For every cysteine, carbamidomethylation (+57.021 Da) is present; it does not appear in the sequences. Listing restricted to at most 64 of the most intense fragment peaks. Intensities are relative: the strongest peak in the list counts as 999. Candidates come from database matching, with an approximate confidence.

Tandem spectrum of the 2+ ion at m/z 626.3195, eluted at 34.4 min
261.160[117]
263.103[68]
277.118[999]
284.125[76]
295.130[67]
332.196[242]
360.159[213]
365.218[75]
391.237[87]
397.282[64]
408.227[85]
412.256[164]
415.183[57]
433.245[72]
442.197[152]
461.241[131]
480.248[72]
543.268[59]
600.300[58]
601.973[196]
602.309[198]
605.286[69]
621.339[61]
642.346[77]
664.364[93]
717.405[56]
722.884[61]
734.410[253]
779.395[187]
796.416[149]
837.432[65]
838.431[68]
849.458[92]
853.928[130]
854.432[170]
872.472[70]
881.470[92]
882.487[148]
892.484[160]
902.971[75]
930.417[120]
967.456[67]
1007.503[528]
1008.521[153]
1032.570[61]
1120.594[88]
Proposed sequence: MLDLDALDFAK
Reliability: 99%
Elemental formula: C56H90N12O18S | Mass error: +2.2 ppm | Bonds covered: 7 of 10 | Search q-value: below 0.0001 | Protein match: Histidine biosynthesis bifunctional protein HisIE (hisI, Q1D4M6) | Residues: 1-11 | Order taken from the database: A6-L7, F9-K11
Labelled peaks:
360.159  b3
365.218  y3
415.183  int(DLDA)
480.248  y4
664.364  y6
779.395  y7
892.484  y8
1007.503  y9
1120.594  y10

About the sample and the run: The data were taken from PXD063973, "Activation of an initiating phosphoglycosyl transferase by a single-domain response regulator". The sample under study is from Myxococcus xanthus DK 1622. Conditions of this sample: strain: DK1622 background; material: cells. Peptides were produced with trypsin as the protease. MS2 spectra: HCD, acquired on Orbitrap Exploris 480.